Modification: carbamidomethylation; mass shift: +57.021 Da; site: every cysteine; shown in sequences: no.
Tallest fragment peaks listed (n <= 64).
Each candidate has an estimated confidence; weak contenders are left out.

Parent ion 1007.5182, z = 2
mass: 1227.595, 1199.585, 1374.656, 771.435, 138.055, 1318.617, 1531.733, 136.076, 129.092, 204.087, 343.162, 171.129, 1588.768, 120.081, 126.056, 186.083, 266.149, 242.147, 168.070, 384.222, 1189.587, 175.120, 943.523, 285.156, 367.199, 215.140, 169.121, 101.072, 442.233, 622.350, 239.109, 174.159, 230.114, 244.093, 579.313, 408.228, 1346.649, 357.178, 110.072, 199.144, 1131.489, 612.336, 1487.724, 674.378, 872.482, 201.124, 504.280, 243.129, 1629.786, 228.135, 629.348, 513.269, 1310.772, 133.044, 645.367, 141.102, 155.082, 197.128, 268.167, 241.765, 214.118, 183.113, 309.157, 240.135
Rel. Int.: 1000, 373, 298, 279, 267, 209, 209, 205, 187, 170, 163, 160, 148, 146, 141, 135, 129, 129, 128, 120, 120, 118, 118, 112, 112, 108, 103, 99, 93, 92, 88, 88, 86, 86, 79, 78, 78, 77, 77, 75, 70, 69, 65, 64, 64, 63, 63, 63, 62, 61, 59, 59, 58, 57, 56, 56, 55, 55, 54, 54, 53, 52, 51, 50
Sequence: VVGQVNVEMDATPGIDLTR [99%]
PTMs: none; Monoisotopic mass: 2013.0201 Da; Precursor error: +0.9 ppm; Share of listed intensity explained: 27%; Cleavages seen: 11 of 18; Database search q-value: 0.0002; Organism: Homo sapiens; Observed mass: 2013.022 Da; Termini: one end was not made by the enzyme; Residues whose order the peaks leave open: G3-Q4, N6-V7, M9-D10, G14-I15, D16-T18
Peak assignments: 101.072 [Imm-Q] | 175.120 [y_1] | 199.144 [b_2] | 268.167 [PGI internal] | 285.156 [VGQ internal] | 343.162 [NVE internal] | 367.199 [b_4-NH3] | 384.222 [b_4] | 442.233 [VNVE internal] | 504.280 [y_4] | 579.313 [b_6-H2O] | 674.378 [y_6] | 771.435 [y_7] | 872.482 [y_8] | 943.523 [y_9] | 1189.587 [y_11] | 1318.617 [y_12] | 1531.733 [y_14]

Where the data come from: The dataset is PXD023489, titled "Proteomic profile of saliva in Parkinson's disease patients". In terms of species, the sample is from Homo sapiens. The study asks whether the salivary proteome differs between Parkinson's disease patients and age- and sex-matched healthy controls, as a potential source of biomarkers. Saliva from 24 patients and 15 controls was analysed by label-free LC-MS/MS, and upstream regulators were predicted. Experimental condition: material: saliva. Cleaved with trypsin. Tandem mass spectra were obtained on Q Exactive.